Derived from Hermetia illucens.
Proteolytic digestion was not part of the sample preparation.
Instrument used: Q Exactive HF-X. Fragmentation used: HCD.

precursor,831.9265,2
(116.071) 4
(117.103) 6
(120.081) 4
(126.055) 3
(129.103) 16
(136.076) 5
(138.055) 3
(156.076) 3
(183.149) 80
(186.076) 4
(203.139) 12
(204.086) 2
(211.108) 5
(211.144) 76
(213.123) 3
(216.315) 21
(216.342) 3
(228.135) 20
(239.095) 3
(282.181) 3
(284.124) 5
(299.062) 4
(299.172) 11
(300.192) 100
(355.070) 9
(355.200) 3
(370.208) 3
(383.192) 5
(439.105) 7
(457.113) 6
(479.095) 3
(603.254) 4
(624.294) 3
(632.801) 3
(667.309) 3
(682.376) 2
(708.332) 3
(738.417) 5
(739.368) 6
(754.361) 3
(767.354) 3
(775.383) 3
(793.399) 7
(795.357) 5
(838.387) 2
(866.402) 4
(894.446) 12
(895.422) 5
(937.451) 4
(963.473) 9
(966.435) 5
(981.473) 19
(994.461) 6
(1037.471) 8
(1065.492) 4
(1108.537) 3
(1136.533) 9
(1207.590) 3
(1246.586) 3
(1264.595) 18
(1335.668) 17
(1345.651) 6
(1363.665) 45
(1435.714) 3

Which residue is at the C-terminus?
Alanine (A)

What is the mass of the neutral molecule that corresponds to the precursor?
Mass (neutral) 1661.838 Da, computed as (m/z − 1.00728) × 2.

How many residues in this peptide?
Its length is 18 residues.

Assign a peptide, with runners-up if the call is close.
VQAAGAASHTSPEGVPIA
Confidence: 99%

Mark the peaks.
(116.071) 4 ?
(117.103) 6 ?
(120.081) 4 ?
(126.055) 3 ?
(129.103) 16 ?
(136.076) 5 ?
(138.055) 3 ?
(156.076) 3 ?
(183.149) 80 internal PI-CO
(186.076) 4 ?
(203.139) 12 y2
(204.086) 2 ?
(211.108) 5 b2-NH3
(211.144) 76 internal PI
(213.123) 3 ?
(216.315) 21 ?
(216.342) 3 ?
(228.135) 20 b2
(239.095) 3 ?
(282.181) 3 y3-H2O
(284.124) 5 internal PEG
(299.062) 4 ?
(299.172) 11 b3
(300.192) 100 y3
(355.070) 9 ?
(355.200) 3 ?
(370.208) 3 b4
(383.192) 5 internal PEGV
(439.105) 7 ?
(457.113) 6 ?
(479.095) 3 ?
(603.254) 4 ?
(624.294) 3 b14-NH3²⁺
(632.801) 3 b14²⁺
(667.309) 3 ?
(682.376) 2 y7
(708.332) 3 ?
(738.417) 5 ?
(739.368) 6 ?
(754.361) 3 ?
(767.354) 3 ?
(775.383) 3 b9-H2O
(793.399) 7 b9
(795.357) 5 ?
(838.387) 2 ?
(866.402) 4 ?
(894.446) 12 b10
(895.422) 5 ?
(937.451) 4 ?
(963.473) 9 b11-H2O
(966.435) 5 ?
(981.473) 19 b11
(994.461) 6 ?
(1037.471) 8 ?
(1065.492) 4 ?
(1108.537) 3 ?
(1136.533) 9 ?
(1207.590) 3 b13
(1246.586) 3 b14-H2O
(1264.595) 18 b14
(1335.668) 17 a15
(1345.651) 6 b15-H2O
(1363.665) 45 b15
(1435.714) 3 y16

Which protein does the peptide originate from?
Pupal cuticle protein Edg-78E (HERILL_LOCUS13156, A0A7R8V1D0), residues 64 to 81.